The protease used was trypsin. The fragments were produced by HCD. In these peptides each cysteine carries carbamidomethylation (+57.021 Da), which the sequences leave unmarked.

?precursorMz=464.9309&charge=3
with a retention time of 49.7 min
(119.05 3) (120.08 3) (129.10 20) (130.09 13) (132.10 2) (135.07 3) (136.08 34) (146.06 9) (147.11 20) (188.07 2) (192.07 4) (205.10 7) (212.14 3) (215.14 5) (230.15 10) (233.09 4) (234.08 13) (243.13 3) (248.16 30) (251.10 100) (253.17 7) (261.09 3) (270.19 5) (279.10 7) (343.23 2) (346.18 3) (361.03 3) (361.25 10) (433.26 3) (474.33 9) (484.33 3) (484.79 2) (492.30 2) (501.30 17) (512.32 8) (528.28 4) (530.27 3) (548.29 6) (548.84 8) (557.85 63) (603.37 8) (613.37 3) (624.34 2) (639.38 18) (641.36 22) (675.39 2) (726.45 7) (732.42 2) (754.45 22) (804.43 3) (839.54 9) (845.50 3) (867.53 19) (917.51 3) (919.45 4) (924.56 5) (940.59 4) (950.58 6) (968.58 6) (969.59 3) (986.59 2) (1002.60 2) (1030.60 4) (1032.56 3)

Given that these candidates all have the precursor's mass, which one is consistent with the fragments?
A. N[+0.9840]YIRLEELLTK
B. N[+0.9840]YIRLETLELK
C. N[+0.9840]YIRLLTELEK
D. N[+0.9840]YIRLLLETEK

Choice A (N[+0.9840]YIRLEELLTK). Ion types: b and y; matched: 13 for A, 9 for B, 8 for C and 8 for D.

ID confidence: 99%
Annotated peaks: {"129.10": "y1-H2O", "130.09": "y1-NH3", "136.08": "Imm-Y", "147.11": "y1", "215.14": "internal-LT", "230.15": "y2-H2O", "243.13": "internal-LE", "248.16": "y2", "251.10": "a2", "261.09": "b2-H2O", "270.19": "internal-IR", "279.10": "b2", "343.23": "y3-H2O", "361.25": "y3", "433.26": "internal-YIR", "474.33": "y4", "492.30": "y8-H2O++", "501.30": "y8++", "512.32": "internal-IRLE", "528.28": "internal-RLEE", "530.27": "b4-H2O", "548.29": "b4", "548.84": "y9-H2O++", "557.85": "y9++", "603.37": "y5", "639.38": "y10++", "732.42": "y6", "845.50": "y7", "919.45": "b7"}